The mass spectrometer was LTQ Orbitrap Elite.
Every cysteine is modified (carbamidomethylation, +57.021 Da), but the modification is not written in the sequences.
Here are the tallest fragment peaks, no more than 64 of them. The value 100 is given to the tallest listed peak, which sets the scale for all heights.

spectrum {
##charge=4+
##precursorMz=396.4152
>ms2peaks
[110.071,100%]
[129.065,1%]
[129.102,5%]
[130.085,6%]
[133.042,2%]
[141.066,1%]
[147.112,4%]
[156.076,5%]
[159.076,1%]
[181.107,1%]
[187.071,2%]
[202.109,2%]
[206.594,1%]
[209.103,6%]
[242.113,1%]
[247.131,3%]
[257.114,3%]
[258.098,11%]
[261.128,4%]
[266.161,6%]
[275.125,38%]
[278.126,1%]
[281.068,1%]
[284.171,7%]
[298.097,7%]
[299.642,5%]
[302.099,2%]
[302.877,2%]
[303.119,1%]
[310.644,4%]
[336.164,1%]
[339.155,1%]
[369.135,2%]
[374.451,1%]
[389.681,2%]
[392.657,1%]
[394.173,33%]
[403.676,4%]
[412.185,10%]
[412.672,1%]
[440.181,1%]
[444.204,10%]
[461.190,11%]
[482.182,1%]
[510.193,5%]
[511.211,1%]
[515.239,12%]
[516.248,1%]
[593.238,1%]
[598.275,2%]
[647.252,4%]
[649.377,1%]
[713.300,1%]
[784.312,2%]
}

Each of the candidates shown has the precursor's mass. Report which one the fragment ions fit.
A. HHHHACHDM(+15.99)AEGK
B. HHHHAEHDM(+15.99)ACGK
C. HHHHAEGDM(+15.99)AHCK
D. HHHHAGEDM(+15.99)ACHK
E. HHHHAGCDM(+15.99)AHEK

D
Counting the matched b and y ions gives 6 for A, 6 for B, 10 for C, 12 for D and 7 for E.

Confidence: confident
Peak annotations:
immonium H	110.071
int(AG)	129.065
y1-H2O+	129.102
y1-NH3+	130.085
immonium C(cam)	133.042
y1+	147.112
int(GE-CO)	159.076
int(HA-CO)	181.107
int(GE)	187.071
b3++	206.594
int(HA)	209.103
a2+	247.131
b2-H2O+	257.114
y2-H2O+	266.161
b2+	275.125
y2+	284.171
int(CH)	298.097
int(GED)	302.099
b5++	310.644
b6++	339.155
int(ACH)	369.135
b3-H2O+	394.173
b7++	403.676
b3+	412.185
y3+	444.204
b8++	461.190
y8++	482.182
y4+	515.239
y4+ 13C	516.248
y5-CH4SO+	598.275
y6-CH4SO+	713.300